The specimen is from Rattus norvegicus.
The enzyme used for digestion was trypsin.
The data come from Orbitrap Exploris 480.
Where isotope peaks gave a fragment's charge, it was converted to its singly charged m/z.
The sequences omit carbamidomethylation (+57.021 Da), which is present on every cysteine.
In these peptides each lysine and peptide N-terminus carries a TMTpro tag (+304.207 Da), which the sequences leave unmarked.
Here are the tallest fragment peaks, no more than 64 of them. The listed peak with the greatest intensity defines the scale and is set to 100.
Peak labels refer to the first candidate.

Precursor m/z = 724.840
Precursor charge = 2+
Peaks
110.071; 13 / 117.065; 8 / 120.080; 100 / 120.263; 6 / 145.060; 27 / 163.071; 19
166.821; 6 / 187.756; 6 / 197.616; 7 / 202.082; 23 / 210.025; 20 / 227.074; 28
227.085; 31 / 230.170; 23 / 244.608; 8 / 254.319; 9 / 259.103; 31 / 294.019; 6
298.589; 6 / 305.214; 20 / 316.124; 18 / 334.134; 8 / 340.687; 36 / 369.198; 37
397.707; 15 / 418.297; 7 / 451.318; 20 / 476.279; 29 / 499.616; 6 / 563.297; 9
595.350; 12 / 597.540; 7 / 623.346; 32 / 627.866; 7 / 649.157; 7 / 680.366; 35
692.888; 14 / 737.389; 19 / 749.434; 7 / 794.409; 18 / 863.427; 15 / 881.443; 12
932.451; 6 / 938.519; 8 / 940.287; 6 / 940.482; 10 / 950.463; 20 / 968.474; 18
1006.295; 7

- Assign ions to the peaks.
  y2 +SG = 163.07, y5 +GGG = 334.13, b3 +GGG = 476.28, b4 +F = 623.35, b5 +G = 680.37, b6 +G = 737.39, b7 +G = 794.41, b8 +S = 881.44, b9 +S = 968.47, y2-H2O = 145.06, y3-H2O = 202.08, y4-H2O = 259.10, y5-H2O = 316.12, b8-H2O = 863.43, b9-H2O = 950.46, a4 = 595.35, a9 = 940.48, F immonium = 120.08, whole tag = 305.21

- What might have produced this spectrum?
  GGGFGGGSSFGGGSG [0.99]

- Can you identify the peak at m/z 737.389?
  Identity of m/z 737.389: b6 - the first 6 residues (GGGFGG), charge 1+.

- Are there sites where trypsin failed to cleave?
  None present.

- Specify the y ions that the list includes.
  y2 and y5.